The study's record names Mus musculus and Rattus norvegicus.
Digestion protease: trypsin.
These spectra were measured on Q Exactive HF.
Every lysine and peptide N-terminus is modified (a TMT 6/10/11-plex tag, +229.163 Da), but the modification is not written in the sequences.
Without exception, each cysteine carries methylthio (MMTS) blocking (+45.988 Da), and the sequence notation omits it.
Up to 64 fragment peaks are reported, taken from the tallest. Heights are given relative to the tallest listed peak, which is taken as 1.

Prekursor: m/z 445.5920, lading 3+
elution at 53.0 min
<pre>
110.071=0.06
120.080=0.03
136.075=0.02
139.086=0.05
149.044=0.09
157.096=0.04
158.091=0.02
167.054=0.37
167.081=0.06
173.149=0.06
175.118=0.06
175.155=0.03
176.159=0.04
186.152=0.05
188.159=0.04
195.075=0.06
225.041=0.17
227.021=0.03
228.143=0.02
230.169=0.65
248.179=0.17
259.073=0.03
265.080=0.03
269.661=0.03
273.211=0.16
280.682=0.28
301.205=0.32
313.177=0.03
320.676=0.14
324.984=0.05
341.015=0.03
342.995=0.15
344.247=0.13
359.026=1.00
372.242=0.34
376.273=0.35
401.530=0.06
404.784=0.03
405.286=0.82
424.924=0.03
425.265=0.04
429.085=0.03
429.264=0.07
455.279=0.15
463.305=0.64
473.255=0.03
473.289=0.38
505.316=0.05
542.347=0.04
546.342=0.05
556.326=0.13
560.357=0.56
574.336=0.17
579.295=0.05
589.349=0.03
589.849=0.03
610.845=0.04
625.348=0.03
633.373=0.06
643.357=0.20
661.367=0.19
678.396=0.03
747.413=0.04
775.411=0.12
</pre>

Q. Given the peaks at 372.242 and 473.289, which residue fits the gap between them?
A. The peaks are 101.047 apart, matching threonine (T) with residue mass 101.048.

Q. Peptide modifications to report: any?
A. No, none.

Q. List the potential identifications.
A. AATTSNPSK (confidence 0.99)

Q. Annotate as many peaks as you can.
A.
230.169 tag ion
273.211 a1
280.682 y3++
301.205 b1
344.247 a2
372.242 b2
376.273 y1
455.279 b3-H2O
463.305 y2
473.289 b3
542.347 y3-H2O
546.342 a4
556.326 b4-H2O
560.357 y3
574.336 b4
633.373 a5
643.357 b5-H2O
661.367 b5
747.413 a6
775.411 b6

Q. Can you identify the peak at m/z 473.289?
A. The peak at m/z 473.289 is the ion b3, which here means the first 3 residues (AAT), charge 1+.